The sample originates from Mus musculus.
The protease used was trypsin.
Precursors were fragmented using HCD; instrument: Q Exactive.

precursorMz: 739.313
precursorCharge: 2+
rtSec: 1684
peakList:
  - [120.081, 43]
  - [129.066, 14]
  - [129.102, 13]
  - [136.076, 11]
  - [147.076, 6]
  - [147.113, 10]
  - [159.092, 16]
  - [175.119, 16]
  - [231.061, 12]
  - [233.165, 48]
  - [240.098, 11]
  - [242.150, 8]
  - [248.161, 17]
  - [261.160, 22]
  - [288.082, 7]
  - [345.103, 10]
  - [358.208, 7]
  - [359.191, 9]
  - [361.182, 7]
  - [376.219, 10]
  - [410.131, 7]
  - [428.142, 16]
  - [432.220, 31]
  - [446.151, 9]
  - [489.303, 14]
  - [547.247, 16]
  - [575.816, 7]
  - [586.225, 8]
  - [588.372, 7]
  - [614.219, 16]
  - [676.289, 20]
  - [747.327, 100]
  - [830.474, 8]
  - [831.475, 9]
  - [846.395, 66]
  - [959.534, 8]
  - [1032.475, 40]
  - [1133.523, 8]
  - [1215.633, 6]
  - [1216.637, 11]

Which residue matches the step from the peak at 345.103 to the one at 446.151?
The step is 101.048; threonine (T) has residue mass 101.048 and matches it.

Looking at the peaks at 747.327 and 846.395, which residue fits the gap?
Taking the difference yields 99.068, in agreement with valine (V), residue mass 99.068.

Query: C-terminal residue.
R, arginine.

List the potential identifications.
DDGGTWVAEDAGER
ID confidence: 0.99
Alternatives: none found

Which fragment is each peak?
129.066 = internal AG; 159.092 = imm. W; 175.119 = y1; 231.061 = b2; 288.082 = b3; 345.103 = b4; 361.182 = y3; 428.142 = b5-H2O; 432.220 = y4; 446.151 = b5; 547.247 = y5; 614.219 = b6-H2O; 676.289 = y6; 747.327 = y7; 846.395 = y8; 1032.475 = y9; 1133.523 = y10
Likely also present: FLEQQNQVLQTK [z=2] - 147.113 = y1; 248.161 = y2; 261.160 = b2; 376.219 = y3; 489.303 = y4; 588.372 = y5; 830.474 = y7; 1215.633 = y10